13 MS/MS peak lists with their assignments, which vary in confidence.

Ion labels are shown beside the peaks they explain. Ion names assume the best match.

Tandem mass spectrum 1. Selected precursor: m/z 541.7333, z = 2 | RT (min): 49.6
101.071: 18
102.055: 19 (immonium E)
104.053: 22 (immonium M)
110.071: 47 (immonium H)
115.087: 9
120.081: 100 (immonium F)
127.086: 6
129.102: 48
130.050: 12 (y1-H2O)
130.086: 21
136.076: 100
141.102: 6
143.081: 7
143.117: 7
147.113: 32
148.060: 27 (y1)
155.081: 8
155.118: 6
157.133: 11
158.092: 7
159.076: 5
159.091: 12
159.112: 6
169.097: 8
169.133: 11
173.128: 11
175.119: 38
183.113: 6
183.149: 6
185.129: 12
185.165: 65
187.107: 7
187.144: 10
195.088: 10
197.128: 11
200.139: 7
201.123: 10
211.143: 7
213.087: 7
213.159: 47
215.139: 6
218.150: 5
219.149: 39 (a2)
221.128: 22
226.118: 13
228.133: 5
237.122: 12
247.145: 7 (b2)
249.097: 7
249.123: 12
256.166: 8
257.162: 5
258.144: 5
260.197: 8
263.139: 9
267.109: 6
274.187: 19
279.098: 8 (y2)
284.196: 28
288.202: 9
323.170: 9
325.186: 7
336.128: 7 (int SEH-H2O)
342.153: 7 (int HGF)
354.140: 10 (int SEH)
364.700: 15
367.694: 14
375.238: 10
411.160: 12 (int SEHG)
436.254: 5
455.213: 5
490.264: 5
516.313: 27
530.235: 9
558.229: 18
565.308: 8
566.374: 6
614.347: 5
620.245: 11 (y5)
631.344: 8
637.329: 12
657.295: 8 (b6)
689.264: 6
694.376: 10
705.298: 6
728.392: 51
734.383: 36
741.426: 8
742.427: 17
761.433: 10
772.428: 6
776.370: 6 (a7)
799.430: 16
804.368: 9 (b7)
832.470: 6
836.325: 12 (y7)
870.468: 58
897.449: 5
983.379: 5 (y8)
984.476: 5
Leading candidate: VFSEHGFME [70%]

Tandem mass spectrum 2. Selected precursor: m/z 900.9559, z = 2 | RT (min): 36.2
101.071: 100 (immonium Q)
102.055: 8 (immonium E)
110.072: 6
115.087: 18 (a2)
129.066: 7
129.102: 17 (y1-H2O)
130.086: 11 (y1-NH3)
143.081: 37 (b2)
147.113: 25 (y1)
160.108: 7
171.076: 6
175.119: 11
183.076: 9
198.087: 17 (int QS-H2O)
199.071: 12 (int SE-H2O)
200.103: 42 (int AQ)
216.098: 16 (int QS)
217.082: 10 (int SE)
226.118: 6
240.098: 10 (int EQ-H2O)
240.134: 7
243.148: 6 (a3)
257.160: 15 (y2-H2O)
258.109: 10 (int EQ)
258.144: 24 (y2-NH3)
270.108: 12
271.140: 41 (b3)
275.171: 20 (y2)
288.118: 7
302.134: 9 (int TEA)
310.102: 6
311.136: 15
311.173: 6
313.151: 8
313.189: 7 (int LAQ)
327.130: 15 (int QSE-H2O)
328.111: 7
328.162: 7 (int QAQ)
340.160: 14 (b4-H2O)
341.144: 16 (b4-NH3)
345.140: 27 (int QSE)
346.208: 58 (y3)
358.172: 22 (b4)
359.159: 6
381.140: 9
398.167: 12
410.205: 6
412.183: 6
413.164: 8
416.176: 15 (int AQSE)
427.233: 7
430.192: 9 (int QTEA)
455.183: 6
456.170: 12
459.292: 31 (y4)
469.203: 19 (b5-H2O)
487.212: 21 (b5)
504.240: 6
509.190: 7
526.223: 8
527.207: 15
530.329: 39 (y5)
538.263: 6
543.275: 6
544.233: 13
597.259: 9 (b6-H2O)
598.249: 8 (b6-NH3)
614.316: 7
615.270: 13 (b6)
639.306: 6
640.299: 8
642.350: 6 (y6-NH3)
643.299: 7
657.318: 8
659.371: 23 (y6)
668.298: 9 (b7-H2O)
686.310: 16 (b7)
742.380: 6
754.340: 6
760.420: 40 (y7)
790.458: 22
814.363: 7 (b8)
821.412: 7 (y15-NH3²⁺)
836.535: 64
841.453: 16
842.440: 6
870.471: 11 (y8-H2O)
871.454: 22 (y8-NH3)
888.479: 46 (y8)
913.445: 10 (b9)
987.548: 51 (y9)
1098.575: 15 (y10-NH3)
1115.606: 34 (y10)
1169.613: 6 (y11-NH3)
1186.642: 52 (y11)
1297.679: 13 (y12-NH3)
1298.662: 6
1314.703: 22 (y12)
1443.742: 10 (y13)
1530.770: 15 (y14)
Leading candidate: AAQSEQAQVQTEALAQK [99%]
Chemical formula: C74H125N23O29
Monoisotopic mass: 1799.9014 Da
Order not fixed by the main ion series: none

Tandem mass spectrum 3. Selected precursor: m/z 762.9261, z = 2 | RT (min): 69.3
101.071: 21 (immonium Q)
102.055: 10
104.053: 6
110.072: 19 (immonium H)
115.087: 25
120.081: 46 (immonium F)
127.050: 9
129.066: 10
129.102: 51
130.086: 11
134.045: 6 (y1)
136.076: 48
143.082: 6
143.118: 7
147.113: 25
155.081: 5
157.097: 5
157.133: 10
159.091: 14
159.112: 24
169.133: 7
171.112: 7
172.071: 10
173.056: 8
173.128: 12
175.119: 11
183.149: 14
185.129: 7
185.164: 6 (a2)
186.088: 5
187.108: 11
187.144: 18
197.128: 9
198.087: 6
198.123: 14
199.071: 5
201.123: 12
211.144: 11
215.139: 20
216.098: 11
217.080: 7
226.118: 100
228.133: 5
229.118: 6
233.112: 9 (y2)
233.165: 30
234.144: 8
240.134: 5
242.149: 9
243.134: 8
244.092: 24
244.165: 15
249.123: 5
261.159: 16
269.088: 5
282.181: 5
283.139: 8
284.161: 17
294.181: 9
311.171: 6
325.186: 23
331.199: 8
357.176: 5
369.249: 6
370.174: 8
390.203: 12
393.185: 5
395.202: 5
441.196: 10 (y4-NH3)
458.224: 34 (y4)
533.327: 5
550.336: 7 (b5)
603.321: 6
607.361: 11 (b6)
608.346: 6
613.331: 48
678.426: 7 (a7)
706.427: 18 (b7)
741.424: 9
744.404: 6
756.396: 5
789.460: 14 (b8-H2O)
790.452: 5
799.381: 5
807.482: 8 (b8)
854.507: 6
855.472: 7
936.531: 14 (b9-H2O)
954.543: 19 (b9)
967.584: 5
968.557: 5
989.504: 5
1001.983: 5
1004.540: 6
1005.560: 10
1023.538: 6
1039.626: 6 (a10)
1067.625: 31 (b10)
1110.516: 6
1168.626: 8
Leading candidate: VLVTHGVTFLPQVD [99%]
Chemical formula: C71H113N17O20
Monoisotopic mass: 1523.8348 Da
Order not fixed by the main ion series: V1-H5, P11-Q12

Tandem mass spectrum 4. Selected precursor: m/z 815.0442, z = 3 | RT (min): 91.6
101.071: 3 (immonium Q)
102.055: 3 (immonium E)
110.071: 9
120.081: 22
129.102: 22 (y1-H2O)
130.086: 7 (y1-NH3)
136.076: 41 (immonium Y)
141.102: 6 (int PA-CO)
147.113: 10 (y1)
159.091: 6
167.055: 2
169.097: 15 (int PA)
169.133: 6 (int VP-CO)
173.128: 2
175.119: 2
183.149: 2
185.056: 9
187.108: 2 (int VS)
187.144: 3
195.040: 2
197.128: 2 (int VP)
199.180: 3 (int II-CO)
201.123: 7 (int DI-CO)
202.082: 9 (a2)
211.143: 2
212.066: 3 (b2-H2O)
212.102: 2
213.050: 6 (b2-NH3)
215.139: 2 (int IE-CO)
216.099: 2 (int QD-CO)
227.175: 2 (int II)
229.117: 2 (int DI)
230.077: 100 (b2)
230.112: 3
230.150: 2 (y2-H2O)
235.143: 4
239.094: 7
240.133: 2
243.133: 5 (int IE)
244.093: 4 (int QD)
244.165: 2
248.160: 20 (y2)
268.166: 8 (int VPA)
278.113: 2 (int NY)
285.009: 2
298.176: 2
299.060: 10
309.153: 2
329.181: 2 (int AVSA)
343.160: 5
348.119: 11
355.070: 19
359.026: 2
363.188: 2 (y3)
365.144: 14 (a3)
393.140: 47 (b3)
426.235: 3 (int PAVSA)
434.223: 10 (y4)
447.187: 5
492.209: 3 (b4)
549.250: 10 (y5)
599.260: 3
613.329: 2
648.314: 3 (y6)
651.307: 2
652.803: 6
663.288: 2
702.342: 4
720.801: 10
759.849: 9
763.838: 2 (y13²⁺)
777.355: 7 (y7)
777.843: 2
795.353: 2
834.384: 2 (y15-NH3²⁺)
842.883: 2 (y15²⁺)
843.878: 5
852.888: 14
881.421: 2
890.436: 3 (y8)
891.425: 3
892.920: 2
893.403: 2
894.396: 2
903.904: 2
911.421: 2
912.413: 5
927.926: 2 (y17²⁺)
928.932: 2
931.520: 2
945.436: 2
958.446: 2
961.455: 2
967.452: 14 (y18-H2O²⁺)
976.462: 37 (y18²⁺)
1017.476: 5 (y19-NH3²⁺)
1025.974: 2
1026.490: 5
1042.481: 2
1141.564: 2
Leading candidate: DNYVPAVSALEQDIIEVDADTK, carrying a calcium ion in place of two protons (+37.947 Da) at an undetermined site [90%]

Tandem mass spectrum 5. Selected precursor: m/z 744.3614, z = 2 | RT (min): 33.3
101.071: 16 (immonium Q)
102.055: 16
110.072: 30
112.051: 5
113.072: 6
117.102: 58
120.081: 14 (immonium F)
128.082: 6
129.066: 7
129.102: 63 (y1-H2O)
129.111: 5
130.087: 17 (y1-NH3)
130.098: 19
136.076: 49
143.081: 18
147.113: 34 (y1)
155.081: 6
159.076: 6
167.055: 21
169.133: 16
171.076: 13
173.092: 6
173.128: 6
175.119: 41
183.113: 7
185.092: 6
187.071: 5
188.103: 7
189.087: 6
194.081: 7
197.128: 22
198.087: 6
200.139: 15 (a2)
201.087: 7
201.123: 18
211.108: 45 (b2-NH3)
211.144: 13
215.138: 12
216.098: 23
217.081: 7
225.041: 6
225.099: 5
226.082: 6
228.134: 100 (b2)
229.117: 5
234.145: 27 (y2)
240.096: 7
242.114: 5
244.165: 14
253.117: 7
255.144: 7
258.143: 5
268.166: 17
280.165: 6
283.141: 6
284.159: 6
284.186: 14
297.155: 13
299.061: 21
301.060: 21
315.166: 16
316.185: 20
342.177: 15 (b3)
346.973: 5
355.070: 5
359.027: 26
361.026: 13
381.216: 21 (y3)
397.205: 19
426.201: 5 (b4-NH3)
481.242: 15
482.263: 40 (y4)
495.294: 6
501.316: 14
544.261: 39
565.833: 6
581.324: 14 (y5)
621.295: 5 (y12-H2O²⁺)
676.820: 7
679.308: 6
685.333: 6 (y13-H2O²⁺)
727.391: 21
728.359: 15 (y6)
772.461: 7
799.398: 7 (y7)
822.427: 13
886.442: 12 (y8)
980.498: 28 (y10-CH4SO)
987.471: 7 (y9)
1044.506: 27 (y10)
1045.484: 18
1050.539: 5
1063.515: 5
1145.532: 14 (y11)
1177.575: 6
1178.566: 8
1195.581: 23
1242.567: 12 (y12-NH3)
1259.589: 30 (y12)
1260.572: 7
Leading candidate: VQNTGTSAM(+15.99)VTFSK as its M+1 isotope [90%]
Chemical formula: C62H103N17O23S
Monoisotopic mass: 1485.7133 Da
Order not fixed by the main ion series: V1-Q2

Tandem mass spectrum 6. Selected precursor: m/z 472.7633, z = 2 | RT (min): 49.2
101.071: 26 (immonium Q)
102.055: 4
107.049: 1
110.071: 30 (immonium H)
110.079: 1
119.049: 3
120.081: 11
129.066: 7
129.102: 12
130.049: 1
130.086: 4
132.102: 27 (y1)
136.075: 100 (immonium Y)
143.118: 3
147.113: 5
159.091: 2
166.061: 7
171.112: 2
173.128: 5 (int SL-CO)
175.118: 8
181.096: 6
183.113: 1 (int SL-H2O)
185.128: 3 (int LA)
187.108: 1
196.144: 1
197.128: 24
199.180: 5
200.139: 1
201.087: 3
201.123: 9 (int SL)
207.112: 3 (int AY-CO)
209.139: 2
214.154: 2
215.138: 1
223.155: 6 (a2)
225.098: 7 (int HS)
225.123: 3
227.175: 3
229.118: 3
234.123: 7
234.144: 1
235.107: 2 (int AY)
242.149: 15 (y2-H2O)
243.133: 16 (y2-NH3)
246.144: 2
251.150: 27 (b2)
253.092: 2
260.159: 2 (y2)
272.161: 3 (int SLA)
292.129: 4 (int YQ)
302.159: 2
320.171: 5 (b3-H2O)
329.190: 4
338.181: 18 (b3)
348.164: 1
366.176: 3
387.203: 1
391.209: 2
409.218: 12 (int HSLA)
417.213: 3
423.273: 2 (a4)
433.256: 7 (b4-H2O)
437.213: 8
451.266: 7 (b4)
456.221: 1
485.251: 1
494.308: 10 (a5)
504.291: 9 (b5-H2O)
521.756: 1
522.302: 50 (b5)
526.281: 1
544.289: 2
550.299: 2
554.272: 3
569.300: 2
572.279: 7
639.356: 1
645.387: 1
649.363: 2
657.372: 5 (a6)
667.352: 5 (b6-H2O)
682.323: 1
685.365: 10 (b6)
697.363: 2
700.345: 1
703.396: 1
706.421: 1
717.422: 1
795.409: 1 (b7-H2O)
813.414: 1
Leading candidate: IHSLAYQI [99%]
Chemical formula: C44H69N11O12
Monoisotopic mass: 943.5127 Da
Order not fixed by the main ion series: I1-H2

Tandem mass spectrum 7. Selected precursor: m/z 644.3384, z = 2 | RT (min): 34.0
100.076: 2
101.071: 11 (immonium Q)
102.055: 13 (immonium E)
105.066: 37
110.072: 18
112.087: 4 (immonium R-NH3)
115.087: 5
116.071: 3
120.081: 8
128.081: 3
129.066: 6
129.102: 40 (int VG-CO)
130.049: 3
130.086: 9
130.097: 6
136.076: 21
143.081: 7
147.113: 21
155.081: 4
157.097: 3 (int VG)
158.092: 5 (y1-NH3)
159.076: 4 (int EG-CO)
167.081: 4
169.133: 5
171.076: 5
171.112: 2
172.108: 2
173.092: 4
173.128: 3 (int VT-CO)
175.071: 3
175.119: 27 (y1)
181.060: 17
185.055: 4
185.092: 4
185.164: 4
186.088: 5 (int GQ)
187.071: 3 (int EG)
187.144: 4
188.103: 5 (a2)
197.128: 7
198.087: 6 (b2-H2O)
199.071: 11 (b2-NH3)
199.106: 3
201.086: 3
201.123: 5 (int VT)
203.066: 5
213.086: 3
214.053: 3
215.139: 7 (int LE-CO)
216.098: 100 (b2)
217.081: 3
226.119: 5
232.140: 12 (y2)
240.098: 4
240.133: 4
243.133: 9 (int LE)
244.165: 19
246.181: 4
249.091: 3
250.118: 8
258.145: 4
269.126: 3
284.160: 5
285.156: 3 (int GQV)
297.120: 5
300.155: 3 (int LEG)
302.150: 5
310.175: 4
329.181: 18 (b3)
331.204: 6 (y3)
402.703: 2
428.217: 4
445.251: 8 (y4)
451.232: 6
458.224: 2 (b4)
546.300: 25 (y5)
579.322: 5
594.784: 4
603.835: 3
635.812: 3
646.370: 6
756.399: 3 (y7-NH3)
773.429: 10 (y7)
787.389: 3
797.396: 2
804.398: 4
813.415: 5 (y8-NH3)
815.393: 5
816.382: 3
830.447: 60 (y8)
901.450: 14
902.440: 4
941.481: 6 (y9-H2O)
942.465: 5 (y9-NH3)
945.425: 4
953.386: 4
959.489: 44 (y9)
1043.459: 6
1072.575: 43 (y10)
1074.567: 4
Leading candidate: SQLEGQVTNVGR [99%]
Chemical formula: C52H90N18O20
Monoisotopic mass: 1286.6579 Da
Order not fixed by the main ion series: S1-Q2, Q6-V7

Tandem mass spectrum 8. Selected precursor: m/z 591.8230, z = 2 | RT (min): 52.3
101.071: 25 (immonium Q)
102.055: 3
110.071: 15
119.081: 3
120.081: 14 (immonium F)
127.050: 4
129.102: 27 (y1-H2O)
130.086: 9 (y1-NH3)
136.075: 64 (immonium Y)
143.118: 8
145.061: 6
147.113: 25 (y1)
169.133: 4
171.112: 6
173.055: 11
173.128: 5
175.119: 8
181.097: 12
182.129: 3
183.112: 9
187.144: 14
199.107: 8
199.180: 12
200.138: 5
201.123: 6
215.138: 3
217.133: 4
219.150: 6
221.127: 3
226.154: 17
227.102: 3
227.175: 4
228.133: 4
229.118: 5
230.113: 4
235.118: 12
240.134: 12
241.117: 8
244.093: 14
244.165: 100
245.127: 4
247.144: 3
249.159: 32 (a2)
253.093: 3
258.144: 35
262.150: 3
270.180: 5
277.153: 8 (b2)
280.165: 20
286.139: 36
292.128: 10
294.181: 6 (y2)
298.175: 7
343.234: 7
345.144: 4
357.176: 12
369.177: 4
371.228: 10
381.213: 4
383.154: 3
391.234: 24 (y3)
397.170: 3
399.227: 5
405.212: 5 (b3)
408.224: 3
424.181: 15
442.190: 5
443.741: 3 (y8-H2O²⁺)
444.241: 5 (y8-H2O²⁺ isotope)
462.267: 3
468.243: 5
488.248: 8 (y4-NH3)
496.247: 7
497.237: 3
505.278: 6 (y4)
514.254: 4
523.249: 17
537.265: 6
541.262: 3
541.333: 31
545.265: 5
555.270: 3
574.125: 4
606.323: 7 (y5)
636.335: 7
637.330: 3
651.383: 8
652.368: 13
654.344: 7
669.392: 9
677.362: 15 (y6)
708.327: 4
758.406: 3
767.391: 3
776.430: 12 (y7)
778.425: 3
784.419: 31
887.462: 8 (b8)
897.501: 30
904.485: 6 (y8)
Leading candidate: LYQVATNPFK as its M+2 isotope [99%]
Chemical formula: C56H85N13O15
Monoisotopic mass: 1179.6288 Da
Order not fixed by the main ion series: L1-Y2

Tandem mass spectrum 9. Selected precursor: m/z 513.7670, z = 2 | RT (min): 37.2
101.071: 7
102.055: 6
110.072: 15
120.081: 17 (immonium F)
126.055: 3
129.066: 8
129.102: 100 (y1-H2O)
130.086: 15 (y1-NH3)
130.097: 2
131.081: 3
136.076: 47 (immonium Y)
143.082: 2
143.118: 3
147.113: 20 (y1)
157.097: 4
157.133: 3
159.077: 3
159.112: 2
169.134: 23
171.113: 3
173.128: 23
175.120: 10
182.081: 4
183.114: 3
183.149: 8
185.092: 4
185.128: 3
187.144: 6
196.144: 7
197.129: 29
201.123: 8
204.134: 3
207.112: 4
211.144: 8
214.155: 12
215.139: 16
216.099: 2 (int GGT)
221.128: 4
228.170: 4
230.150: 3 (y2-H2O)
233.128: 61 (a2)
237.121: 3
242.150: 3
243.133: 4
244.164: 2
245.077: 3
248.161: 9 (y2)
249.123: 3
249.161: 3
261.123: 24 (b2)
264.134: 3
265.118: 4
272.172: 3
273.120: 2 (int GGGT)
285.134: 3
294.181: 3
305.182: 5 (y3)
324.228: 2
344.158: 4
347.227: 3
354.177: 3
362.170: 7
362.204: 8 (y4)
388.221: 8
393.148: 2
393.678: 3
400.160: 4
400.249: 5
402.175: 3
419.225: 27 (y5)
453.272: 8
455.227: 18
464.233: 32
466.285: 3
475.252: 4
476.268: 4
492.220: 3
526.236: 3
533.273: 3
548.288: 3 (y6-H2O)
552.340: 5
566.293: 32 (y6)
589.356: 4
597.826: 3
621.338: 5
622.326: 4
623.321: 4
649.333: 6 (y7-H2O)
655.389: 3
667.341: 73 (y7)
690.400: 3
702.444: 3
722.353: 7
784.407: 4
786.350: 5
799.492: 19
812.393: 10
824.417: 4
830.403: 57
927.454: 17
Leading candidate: YPPTFGGGTK as its M+2 isotope [80%] / PYPTFGGGTK as its M+2 isotope [10%]
These differ by one swap of neighbours.

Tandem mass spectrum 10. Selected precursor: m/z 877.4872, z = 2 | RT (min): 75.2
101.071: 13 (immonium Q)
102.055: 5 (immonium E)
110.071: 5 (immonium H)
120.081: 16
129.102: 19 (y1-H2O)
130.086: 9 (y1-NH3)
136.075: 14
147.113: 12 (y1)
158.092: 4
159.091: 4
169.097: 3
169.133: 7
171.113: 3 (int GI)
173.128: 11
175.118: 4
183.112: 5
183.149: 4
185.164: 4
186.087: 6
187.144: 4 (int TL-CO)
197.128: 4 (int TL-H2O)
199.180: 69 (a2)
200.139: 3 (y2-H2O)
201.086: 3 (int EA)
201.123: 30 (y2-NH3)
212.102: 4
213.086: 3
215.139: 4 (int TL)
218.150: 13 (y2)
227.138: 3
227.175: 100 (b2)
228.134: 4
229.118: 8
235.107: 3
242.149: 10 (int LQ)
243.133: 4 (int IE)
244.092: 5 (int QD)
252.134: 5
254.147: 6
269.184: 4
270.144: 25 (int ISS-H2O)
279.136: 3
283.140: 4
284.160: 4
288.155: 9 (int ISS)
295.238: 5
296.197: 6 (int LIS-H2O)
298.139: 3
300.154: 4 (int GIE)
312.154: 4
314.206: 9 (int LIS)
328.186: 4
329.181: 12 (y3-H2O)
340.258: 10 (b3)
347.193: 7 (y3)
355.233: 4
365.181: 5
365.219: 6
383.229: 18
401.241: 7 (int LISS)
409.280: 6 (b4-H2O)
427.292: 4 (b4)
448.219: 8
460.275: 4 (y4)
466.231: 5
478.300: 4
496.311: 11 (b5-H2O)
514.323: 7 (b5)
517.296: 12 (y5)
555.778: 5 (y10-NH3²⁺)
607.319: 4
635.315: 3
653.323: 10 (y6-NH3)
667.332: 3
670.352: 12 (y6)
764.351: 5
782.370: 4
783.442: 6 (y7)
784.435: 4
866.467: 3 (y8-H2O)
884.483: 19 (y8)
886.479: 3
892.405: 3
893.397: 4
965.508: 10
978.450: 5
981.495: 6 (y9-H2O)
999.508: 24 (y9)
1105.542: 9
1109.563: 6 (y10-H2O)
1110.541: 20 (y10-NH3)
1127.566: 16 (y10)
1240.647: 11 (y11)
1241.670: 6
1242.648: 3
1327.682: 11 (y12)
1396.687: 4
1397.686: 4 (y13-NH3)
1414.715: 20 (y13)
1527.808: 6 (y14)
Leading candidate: ILISSLQDTLH(+15.99)GIEAK [90%]
Chemical formula: C77H132N20O26
Monoisotopic mass: 1752.9622 Da
Order not fixed by the main ion series: none

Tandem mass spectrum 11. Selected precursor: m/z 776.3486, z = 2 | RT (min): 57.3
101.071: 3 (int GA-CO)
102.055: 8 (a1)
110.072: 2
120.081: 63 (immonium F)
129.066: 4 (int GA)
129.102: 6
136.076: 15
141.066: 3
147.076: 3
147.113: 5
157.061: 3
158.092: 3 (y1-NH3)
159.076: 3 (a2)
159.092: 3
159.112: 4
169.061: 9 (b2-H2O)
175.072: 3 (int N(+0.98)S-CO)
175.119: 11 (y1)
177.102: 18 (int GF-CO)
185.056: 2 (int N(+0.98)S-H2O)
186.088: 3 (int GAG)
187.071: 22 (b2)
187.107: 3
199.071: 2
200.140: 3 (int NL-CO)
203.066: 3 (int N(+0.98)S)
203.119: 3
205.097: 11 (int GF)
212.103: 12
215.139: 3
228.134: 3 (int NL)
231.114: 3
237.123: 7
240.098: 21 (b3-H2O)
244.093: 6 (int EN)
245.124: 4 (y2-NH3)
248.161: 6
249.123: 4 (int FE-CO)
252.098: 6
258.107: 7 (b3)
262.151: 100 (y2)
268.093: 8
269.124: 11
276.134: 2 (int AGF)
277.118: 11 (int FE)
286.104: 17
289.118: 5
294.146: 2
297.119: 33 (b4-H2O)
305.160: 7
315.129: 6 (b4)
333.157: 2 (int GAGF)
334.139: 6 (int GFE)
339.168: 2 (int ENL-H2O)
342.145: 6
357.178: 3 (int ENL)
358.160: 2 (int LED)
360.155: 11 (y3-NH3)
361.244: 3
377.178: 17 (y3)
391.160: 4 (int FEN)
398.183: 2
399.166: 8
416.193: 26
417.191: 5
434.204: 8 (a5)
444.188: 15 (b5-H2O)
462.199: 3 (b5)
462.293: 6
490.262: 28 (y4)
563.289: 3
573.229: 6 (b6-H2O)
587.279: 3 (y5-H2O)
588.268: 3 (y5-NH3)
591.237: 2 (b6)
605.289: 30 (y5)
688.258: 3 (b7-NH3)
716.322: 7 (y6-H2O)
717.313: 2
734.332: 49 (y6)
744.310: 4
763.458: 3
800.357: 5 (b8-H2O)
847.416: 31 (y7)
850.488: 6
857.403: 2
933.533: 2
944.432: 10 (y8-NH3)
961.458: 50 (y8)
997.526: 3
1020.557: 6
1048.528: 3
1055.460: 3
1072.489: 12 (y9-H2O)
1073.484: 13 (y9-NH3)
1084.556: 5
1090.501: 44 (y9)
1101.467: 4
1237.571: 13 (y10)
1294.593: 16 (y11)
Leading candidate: EGAGFENLEDLN(+0.98)SR [99%]
Chemical formula: C64H98N18O27
Monoisotopic mass: 1550.6849 Da
Order not fixed by the main ion series: E1-G2

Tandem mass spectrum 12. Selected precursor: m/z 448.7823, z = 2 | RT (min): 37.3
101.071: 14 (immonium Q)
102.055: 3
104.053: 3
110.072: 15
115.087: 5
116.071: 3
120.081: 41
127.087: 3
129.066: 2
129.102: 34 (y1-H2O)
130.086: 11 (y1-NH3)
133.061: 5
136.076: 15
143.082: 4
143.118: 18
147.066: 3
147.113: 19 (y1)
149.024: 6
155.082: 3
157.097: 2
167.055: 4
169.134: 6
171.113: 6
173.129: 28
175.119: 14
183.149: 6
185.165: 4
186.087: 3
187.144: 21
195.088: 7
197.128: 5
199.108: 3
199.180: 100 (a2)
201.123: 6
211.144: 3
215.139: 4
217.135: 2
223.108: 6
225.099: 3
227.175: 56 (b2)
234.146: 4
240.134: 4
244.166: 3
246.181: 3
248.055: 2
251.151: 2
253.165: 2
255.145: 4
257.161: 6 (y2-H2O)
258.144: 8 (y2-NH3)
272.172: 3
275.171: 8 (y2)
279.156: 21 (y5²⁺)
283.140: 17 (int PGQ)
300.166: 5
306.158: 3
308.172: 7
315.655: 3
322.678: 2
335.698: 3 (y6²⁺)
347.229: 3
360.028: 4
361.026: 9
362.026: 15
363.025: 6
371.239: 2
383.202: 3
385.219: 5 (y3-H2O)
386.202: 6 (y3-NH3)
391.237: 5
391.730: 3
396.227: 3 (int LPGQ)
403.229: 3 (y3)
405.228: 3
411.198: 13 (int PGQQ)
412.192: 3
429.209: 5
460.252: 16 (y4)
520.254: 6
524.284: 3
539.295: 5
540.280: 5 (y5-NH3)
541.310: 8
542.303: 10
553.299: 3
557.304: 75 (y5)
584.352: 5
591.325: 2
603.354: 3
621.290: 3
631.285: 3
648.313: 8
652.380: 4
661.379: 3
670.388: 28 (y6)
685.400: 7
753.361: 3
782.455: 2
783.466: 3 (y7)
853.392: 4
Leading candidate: LILPGQQK [99%]
Chemical formula: C41H73N11O11
Monoisotopic mass: 895.5491 Da
Order not fixed by the main ion series: none

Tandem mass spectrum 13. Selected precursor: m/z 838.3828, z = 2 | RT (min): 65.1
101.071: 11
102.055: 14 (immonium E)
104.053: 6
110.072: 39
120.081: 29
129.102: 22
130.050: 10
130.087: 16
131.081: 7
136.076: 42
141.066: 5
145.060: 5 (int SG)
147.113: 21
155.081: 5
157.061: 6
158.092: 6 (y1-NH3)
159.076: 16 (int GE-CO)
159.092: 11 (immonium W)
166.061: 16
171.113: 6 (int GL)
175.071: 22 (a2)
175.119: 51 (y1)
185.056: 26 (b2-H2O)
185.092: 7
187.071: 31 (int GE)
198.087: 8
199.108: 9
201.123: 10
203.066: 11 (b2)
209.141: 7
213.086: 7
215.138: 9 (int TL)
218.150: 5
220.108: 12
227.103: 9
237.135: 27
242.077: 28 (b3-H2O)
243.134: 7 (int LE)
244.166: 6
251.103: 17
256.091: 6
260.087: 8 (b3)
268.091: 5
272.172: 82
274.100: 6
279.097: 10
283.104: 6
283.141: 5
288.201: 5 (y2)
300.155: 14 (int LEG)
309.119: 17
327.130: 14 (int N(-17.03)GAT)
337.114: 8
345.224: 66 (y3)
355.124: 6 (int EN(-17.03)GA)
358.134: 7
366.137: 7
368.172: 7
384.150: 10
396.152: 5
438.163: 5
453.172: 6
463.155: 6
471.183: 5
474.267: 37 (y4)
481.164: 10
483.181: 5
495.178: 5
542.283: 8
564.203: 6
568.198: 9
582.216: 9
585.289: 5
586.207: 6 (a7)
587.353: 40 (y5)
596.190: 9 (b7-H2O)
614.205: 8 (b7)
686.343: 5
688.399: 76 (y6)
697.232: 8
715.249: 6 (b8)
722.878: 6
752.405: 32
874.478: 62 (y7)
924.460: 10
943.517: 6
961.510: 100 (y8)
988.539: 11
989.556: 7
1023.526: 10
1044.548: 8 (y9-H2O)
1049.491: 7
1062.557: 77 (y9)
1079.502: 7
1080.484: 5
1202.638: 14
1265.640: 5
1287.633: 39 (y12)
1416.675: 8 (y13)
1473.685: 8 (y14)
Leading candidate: DSGEN(-17.03)GATSWTLEGLR [70%]

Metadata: Source species: Drosophila melanogaster. enzyme=trypsin. Note that the data were acquired on Q Exactive with HCD fragmentation.